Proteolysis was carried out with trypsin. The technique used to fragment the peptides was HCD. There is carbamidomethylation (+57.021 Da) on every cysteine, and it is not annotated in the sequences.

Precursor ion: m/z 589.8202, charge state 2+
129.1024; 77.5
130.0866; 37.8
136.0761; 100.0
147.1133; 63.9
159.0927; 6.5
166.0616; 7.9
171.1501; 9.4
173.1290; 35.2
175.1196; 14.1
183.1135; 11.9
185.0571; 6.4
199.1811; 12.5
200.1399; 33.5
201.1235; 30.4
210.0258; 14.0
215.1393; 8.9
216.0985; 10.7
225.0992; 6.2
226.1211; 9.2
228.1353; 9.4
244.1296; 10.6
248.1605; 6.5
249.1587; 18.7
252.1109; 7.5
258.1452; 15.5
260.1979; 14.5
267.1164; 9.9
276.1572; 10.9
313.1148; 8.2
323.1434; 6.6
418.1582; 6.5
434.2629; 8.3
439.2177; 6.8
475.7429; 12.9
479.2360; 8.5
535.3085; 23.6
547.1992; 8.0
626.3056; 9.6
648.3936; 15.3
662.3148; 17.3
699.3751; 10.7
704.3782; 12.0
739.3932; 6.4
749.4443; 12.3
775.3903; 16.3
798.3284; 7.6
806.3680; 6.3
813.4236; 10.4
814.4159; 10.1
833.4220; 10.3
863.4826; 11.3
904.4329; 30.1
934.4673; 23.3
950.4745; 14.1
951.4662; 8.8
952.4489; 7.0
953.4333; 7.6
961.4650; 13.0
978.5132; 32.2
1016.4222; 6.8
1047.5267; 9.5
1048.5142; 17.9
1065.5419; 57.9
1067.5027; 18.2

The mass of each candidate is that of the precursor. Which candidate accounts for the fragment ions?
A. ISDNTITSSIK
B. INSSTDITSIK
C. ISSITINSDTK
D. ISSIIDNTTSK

It is A, ISDNTITSSIK. Matched b and y ions per candidate: 10 for A, 4 for B, 5 for C and 4 for D.

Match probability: 99%
Assigned peaks: 129.1024: y1-H2O, 130.0866: y1-NH3, 147.1133: y1, 173.1290: a2, 183.1135: b2-H2O, 201.1235: b2, 260.1979: y2, 418.1582: internal SDNT, 434.2629: y4, 535.3085: y5, 648.3936: y6, 749.4443: y7, 863.4826: y8, 978.5132: y9, 1047.5267: y10-H2O, 1048.5142: y10-NH3, 1065.5419: y10